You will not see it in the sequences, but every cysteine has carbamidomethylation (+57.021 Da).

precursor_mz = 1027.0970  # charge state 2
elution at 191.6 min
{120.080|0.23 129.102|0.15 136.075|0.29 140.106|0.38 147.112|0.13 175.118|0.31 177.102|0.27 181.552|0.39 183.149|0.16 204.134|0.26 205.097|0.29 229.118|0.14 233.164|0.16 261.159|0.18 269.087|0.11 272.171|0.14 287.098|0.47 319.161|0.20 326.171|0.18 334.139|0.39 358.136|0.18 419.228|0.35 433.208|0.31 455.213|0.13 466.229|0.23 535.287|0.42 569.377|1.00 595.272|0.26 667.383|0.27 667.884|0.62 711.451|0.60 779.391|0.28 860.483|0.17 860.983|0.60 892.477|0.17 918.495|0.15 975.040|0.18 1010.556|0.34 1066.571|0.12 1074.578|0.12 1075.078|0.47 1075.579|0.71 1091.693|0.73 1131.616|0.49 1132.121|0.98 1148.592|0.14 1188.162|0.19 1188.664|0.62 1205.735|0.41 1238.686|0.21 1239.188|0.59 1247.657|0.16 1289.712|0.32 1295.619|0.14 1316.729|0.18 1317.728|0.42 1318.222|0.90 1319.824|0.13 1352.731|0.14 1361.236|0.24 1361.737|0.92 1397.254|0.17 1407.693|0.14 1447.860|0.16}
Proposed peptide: LFLTMEINPK(prop)VPVNLLR - 0.40
Fragment annotation: 120.080 immonium F, 175.118 y1, 233.164 a2, 261.159 b2, 711.451 y6, 1091.693 y9, 1205.735 y10, 1447.860 y12

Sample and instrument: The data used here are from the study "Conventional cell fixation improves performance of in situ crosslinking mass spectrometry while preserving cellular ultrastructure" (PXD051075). Species listed for the study: Escherichia coli and Homo sapiens. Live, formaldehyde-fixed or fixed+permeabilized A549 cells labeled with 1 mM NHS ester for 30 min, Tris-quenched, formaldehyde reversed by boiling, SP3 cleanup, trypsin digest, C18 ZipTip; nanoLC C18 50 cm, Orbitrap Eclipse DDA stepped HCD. The sample: strain: A549; material: cells; treatment: 4% formaldehyde fixation; dose: 1 mM labeling reagent; time: 30 min labeling; medium: Ham's F-12K with 10% FBS. Proteolysis was carried out with trypsin. Setup: Orbitrap Eclipse, HCD.